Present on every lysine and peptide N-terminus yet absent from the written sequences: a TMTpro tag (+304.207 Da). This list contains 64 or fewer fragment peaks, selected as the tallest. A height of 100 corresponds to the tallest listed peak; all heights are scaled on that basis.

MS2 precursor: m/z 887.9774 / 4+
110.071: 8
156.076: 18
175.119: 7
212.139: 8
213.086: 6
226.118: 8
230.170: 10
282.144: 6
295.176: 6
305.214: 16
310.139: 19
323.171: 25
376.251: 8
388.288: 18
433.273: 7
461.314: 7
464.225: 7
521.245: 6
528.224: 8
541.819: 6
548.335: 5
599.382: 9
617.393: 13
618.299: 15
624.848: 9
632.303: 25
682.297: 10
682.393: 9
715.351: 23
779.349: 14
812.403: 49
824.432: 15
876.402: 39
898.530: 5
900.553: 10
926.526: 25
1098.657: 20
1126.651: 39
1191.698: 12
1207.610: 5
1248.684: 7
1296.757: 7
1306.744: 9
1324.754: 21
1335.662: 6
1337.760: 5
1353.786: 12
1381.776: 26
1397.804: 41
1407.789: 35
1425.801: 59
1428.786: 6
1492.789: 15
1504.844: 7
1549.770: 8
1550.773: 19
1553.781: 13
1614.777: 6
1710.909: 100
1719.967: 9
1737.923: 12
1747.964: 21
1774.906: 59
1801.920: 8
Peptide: RPTTPAPTPTTPPQPPDPSKPPPGPM[+15.9949]QH
Chance of being right: 90%
Theoretical neutral mass: 3547.8743 Da
Precursor mass error: +1.8 ppm
Backbone bonds with an ion: 11 of 27
Protein's organism: Mus musculus
Neutral mass: 3547.880 Da
Order not shown by the fragments: P2-T8, P9-T10, P12-Q14, P15-D17, P18-K20, P23-G24, P25-Q27
Marked peaks: 110.071 [immonium H], 156.076 [y(1)], 305.214 [tag ion], 310.139 [PPD internal], 323.171 [PPQ internal], 461.314 [b(1)], 464.225 [y(4)-CH4SO], 521.245 [y(5)-CH4SO], 528.224 [y(4)], 599.382 [PSK-H2O internal], 617.393 [PSK internal], 618.299 [y(6)-CH4SO], 632.303 [PPQPPD internal], 682.297 [y(6)], 715.351 [y(7)-CH4SO], 779.349 [y(7)], 812.403 [y(8)-CH4SO], 876.402 [y(8)], 926.526 [PPDPSK internal], 1098.657 [a(8)], 1126.651 [b(8)], 1296.757 [a(10)], 1306.744 [b(10)-H2O], 1324.754 [b(10)], 1397.804 [a(11)], 1407.789 [b(11)-H2O], 1425.801 [b(11)], 1428.786 [y(11)-CH4SO], 1492.789 [y(11)], 1504.844 [b(12)-H2O], 1719.967 [a(14)], 1737.923 [y(14)-CH4SO], 1747.964 [b(14)], 1801.920 [y(14)]

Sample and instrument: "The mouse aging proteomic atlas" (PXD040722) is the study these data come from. Species sampled: Mus musculus. Recorded for this sample: strain: C57BL/6J; genotype: wild type; mixed in run: ages 6, 15, 24 and 30 months. Protease: trypsin. The instrument was Orbitrap Fusion Lumos.